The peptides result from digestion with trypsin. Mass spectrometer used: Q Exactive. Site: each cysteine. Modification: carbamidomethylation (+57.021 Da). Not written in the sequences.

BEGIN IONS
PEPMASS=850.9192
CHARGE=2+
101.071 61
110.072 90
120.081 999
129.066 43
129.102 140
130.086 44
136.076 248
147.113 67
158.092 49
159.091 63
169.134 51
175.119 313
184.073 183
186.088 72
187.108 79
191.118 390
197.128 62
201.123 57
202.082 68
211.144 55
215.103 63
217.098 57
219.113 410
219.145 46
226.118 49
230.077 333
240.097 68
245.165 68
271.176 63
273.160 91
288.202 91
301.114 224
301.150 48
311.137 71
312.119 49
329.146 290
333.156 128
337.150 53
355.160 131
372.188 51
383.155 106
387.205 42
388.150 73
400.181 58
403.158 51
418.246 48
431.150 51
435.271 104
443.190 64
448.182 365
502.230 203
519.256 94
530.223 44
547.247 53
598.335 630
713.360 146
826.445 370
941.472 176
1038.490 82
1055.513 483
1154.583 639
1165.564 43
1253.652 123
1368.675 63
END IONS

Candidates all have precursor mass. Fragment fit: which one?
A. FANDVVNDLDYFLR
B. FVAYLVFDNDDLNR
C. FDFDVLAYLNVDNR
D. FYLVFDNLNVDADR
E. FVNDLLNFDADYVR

Best fit: A
The b and y ion matches total 15 for A, 1 for B, 1 for C, 2 for D and 1 for E.

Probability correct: 99%
Peak labels: immonium F (120.081), immonium Y (136.076), y1-NH3 (158.092), y1 (175.119), AN internal (186.088), DV-CO internal (187.108), a2 (191.118), ND-CO internal (202.082), DV internal (215.103), b2 (219.113), ND internal (230.077), y2-NH3 (271.176), y2 (288.202), AND internal (301.114), YF internal (311.137), NDV internal (329.146), b3 (333.156), ANDV internal (400.181), y3-NH3 (418.246), y3 (435.271), b4 (448.182), y8-H2O^2+ (519.256), b5-NH3 (530.223), b5 (547.247), y4 (598.335), y5 (713.360), y6 (826.445), y7 (941.472), y8-NH3 (1038.490), y8 (1055.513), y9 (1154.583), y10 (1253.652), y11 (1368.675)